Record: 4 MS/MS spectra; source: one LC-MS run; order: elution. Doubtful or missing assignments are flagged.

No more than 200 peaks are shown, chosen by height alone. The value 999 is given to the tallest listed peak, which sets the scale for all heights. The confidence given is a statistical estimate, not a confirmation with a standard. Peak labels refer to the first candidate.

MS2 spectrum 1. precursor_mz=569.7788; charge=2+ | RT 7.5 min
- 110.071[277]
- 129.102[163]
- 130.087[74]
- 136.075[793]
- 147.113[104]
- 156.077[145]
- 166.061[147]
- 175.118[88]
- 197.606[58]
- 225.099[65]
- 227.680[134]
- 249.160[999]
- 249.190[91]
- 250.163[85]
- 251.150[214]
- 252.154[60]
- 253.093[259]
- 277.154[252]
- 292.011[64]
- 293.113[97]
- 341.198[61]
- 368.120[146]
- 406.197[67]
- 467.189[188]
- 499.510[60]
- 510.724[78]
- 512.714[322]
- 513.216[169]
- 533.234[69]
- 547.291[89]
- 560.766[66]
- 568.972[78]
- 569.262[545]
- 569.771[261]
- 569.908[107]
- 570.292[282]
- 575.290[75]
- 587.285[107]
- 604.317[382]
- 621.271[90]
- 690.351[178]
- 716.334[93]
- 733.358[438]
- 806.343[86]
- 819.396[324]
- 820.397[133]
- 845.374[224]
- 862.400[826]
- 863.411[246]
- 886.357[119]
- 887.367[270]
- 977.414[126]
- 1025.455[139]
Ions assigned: 175.118 = y1 | 547.291 = y4 | 604.317 = y5 | 733.358 = y6 | 862.400 = y7 | 1025.455 = y8 | 277.154 = b2 | 406.197 = b3 | 587.285 = y5-NH3 | 716.334 = y6-NH3 | 845.374 = y7-NH3 | 249.160 = a2 | 560.766 = prec-H2O(2+) | 293.113 = internal YE | 136.075 = immonium Y | 250.163 = a2 M+1 | 863.411 = y7 M+1
Best match: LYEEGSNK[+43.0058]R
Assignment confidence: 90%

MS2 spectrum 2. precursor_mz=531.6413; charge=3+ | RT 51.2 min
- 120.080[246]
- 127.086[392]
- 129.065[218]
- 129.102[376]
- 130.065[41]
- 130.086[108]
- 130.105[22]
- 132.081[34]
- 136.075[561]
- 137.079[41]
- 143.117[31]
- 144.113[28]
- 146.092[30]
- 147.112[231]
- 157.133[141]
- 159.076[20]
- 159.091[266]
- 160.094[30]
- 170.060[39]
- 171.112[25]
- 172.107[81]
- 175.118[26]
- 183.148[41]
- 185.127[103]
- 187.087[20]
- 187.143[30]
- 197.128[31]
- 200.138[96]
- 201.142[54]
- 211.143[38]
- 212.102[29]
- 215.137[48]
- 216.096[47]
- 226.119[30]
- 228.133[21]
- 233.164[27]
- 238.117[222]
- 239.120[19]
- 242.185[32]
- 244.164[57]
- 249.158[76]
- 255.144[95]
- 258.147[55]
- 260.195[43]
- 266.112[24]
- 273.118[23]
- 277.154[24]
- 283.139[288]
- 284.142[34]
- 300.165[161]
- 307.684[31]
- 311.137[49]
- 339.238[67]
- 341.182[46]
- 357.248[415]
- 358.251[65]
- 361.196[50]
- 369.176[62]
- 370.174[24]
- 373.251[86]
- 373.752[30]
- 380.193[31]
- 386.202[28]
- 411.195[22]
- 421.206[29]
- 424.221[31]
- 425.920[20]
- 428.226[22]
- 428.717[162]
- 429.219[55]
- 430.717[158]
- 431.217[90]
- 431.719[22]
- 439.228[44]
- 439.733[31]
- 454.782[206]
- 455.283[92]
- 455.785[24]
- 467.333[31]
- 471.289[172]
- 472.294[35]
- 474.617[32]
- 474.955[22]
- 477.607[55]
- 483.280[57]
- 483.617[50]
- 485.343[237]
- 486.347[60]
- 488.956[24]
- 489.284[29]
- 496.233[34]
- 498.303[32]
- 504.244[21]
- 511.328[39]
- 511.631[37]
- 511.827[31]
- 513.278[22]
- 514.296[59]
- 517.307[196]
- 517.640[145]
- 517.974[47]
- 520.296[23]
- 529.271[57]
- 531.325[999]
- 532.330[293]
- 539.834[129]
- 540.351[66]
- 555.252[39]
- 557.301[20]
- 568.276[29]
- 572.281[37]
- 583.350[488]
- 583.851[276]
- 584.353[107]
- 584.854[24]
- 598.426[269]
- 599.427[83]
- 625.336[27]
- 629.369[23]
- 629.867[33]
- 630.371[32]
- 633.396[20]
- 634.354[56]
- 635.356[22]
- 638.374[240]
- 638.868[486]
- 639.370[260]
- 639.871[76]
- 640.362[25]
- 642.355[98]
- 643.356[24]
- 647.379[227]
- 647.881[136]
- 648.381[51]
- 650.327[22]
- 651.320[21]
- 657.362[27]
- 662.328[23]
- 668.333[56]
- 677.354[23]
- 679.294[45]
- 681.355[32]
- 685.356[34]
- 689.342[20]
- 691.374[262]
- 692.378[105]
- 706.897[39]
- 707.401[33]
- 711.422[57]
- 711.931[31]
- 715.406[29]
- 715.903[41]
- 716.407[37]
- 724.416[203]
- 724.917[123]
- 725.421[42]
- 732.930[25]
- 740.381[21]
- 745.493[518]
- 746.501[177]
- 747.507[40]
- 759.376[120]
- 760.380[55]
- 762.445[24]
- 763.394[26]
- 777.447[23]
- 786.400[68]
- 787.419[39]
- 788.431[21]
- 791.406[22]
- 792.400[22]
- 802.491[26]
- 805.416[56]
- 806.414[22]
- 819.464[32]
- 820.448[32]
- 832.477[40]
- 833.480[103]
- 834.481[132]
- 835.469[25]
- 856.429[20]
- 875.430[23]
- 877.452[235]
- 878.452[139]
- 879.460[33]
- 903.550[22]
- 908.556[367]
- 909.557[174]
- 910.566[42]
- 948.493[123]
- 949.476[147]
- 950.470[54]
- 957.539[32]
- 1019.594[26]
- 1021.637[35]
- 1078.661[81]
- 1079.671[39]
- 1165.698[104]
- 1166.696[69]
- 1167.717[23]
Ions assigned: 147.112 = y1 | 260.195 = y2 | 357.248 = y3 | 485.343 = y4 | 598.426 = y5 | 745.493 = y6 | 373.251 = y6(2+) | 908.556 = y7 | 454.782 = y7(2+) | 1021.637 = y8 | 511.328 = y8(2+) | 1078.661 = y9 | 539.834 = y9(2+) | 1165.698 = y10 | 583.350 = y10(2+) | 647.379 = y11(2+) | 732.930 = y12(2+) | 488.956 = y12(3+) | 129.065 = b2 | 300.165 = b3 | 428.226 = b4 | 572.281 = b6 | 685.356 = b7 | 129.102 = y1-H2O | 130.086 = y1-NH3 | 242.185 = y2-H2O | 339.238 = y3-H2O | 467.333 = y4-H2O | 638.374 = y11-H2O(2+) | 638.868 = y11-NH3(2+) | 724.416 = y12-NH3(2+) | 283.139 = b3-NH3 | 411.195 = b4-NH3 | 555.252 = b6-NH3 | 668.333 = b7-NH3 | 657.362 = a7 | 143.117 = internal GL-CO | 171.112 = internal GL | 183.148 = internal PL-CO | 211.143 = internal PL | 216.096 = internal QS | 249.158 = internal LY-CO | 273.118 = internal QSG | 277.154 = internal LY | 311.137 = internal YF | 386.202 = internal QSGL | 421.206 = internal SGLY | 424.221 = internal LYF | 120.080 = immonium F | 136.075 = immonium Y | 130.105 = y1-H2O M+1 | 137.079 = immonium Y M+1 | 284.142 = b3-NH3 M+1 | 358.251 = y3 M+1 | 373.752 = y6(2+) M+1 | 455.283 = y7(2+) M+1 | 455.785 = y7(2+) M+2 | 486.347 = y4 M+1 | 511.827 = y8(2+) M+1 | 583.851 = y10(2+) M+1 | 584.353 = y10(2+) M+2 | 584.854 = y10(2+) M+3 | 599.427 = y5 M+1 | 639.370 = y11-NH3(2+) M+1 | 639.871 = y11-NH3(2+) M+2 | 647.881 = y11(2+) M+1 | 648.381 = y11(2+) M+2 | 724.917 = y12-NH3(2+) M+1 | 725.421 = y12-NH3(2+) M+2 | 746.501 = y6 M+1 | 747.507 = y6 M+2 | 909.557 = y7 M+1 | 910.566 = y7 M+2 | 1079.671 = y9 M+1 | 1166.696 = y10 M+1
Best match: GAK[+43.0058]QSGLYFIKPLK
Assignment confidence: 85%
Other contenders: anything else - 15%

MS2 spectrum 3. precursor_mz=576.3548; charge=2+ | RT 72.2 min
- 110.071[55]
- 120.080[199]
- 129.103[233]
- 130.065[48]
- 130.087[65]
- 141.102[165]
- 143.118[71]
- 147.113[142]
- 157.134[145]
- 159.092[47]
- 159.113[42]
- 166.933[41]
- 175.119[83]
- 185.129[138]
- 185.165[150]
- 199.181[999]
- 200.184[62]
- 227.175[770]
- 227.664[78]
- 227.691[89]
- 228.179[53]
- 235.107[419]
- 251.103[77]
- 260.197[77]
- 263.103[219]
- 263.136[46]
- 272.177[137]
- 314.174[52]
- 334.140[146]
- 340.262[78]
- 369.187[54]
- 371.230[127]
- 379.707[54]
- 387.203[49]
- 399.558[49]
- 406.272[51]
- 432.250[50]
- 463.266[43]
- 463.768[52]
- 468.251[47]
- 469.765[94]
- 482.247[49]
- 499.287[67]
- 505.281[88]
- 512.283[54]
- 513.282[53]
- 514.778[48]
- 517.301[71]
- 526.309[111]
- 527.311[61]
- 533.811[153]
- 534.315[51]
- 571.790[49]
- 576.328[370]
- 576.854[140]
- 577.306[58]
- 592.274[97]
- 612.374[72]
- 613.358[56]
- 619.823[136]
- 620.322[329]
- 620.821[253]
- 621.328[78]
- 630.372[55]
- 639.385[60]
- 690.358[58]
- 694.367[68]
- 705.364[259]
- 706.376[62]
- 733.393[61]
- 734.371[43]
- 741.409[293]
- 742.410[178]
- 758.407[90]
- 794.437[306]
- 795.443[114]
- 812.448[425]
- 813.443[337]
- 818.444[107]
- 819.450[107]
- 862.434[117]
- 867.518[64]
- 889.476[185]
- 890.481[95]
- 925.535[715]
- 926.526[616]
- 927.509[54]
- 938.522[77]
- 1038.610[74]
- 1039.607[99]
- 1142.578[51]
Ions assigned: -
Best match: no reliable match

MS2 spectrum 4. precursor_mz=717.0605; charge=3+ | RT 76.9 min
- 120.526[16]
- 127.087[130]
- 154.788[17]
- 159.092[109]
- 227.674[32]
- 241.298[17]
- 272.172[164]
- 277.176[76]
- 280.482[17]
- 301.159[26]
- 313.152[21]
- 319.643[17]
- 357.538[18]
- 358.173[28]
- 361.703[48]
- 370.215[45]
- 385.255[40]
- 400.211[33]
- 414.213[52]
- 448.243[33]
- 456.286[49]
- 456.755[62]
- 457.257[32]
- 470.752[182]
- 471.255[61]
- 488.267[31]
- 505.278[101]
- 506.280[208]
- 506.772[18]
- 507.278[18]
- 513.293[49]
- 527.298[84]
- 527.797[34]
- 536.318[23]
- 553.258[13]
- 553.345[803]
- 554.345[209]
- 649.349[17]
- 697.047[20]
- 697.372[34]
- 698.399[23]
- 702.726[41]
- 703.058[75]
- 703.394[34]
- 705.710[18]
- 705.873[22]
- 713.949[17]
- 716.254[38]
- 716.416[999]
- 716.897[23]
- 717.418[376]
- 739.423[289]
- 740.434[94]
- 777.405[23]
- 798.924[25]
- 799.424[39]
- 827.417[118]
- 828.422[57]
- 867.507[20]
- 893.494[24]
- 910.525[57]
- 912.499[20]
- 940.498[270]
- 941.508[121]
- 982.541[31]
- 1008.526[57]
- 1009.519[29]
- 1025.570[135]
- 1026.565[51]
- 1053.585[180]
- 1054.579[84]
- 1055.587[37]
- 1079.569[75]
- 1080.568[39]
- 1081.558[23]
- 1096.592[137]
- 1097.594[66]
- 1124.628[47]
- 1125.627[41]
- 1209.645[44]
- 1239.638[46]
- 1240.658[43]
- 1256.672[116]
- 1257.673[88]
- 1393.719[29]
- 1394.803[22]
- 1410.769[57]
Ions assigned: 272.172 = y2 | 385.255 = y3 | 456.286 = y4 | 553.345 = y5 | 277.176 = y5(2+) | 739.423 = y6 | 370.215 = y6(2+) | 910.525 = y7 | 1025.570 = y8 | 1096.592 = y9 | 301.159 = b3 | 827.417 = b8 | 414.213 = b8(2+) | 940.498 = b9 | 470.752 = b9(2+) | 1053.585 = b10 | 527.298 = b10(2+) | 1124.628 = b11 | 1239.638 = b12 | 1410.769 = b13 | 705.873 = b13(2+) | 798.924 = b14(2+) | 536.318 = y5-NH3 | 361.703 = y6-NH3(2+) | 893.494 = y7-NH3 | 1008.526 = y8-NH3 | 1079.569 = y9-NH3 | 1393.719 = b13-NH3 | 697.372 = b13-NH3(2+) | 799.424 = a8 | 912.499 = a9 | 358.173 = internal ADK[+43.0058] | 471.255 = internal IADK[+43.0058] | 159.092 = immonium W | 527.797 = b10(2+) M+1 | 554.345 = y5 M+1 | 828.422 = b8 M+1 | 941.508 = b9 M+1 | 1026.565 = y8 M+1 | 1080.568 = y9-NH3 M+1 | 1097.594 = y9 M+1 | 1125.627 = b11 M+1
Best match: GSRPQGPFLIADK[+43.0058]WPALPR
Assignment confidence: 90%

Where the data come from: This sample is of Homo sapiens origin. Digested with trypsin. Fragmentation: HCD; instrument: Orbitrap Exploris 480.